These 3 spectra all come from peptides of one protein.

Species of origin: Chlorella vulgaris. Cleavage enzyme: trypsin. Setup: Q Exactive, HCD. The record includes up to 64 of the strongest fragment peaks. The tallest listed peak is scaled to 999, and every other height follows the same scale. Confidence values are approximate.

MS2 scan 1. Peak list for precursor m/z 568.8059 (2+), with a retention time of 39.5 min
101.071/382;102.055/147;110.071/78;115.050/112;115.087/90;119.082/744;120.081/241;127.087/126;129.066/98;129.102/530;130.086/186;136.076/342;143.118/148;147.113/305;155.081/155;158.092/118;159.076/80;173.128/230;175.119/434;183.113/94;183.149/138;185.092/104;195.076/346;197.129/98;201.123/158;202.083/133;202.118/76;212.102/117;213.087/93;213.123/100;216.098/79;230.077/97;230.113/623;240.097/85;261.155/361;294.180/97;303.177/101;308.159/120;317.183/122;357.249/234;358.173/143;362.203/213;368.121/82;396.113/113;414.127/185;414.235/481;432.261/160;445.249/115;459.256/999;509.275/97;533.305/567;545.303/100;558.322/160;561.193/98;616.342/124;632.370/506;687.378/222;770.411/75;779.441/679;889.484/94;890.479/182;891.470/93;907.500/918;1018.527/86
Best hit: TQQFVTGTVR
Estimated confidence: confident
Peak labels: 101.071 is imm(Q), 120.081 is imm(F), 158.092 is y1-NH3, 175.119 is y1, 202.118 is a2, 212.102 is b2-H2O, 213.087 is b2-NH3, 230.113 is b2, 358.173 is b3, 432.261 is y4, 445.249 is y8-H2O^2+, 509.275 is y9-H2O^2+, 533.305 is y5, 632.370 is y6, 779.441 is y7, 889.484 is y8-H2O, 890.479 is y8-NH3, 907.500 is y8, 1018.527 is y9-NH3

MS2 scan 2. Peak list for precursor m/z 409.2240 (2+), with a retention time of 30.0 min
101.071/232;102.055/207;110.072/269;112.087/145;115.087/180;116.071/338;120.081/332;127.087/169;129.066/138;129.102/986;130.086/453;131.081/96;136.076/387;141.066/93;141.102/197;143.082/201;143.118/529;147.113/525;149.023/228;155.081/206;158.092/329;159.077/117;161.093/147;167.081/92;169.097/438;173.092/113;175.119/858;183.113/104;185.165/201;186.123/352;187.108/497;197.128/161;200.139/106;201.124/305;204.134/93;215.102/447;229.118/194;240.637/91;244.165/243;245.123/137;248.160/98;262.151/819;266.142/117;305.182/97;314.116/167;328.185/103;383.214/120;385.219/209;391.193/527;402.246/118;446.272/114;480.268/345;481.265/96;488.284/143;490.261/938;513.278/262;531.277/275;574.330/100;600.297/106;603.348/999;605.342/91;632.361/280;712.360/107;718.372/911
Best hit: VDIVESR
Estimated confidence: confident
Peak labels: 102.055 is imm(E), 112.087 is imm(R-NH3), 158.092 is y1-NH3, 175.119 is y1, 187.108 is a2, 215.102 is b2, 245.123 is y2-NH3, 262.151 is y2, 328.185 is b3, 391.193 is y3, 490.261 is y4, 603.348 is y5, 718.372 is y6

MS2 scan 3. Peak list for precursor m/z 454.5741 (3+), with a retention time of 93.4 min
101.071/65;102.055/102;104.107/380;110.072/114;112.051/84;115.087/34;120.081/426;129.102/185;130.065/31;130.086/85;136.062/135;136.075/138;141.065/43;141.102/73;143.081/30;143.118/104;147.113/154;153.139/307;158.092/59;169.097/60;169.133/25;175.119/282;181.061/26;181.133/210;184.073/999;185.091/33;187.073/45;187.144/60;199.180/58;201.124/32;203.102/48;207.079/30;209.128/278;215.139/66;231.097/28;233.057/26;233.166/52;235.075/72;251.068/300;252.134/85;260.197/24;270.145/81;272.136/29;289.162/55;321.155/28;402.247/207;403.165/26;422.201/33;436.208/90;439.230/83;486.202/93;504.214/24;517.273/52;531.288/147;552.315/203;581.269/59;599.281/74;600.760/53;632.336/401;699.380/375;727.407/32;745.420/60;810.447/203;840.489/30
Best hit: M[Oxidation]SPATLLTELNR
Estimated confidence: confident
Peak labels: 102.055 is imm(E), 158.092 is y1-NH3, 175.119 is y1, 207.079 is a2, 235.075 is b2, 252.134 is int(PAT-H2O), 270.145 is int(PAT), 272.136 is y2-NH3, 289.162 is y2, 402.247 is y3, 403.165 is b4, 486.202 is b5-H2O, 504.214 is b5, 531.288 is y4, 599.281 is b6-H2O, 632.336 is y5, 727.407 is y6-H2O, 745.420 is y6, 840.489 is y7-H2O

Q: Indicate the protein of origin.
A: argininosuccinate synthase (D9Q98_007707, A0A9D4YTS3).

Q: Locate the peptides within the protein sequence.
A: MSPATLLTELNR (279-290), VDIVESR (300-306), TQQFVTGTVR (375-384).

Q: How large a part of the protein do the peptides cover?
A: 29 of its 450 residues (6%).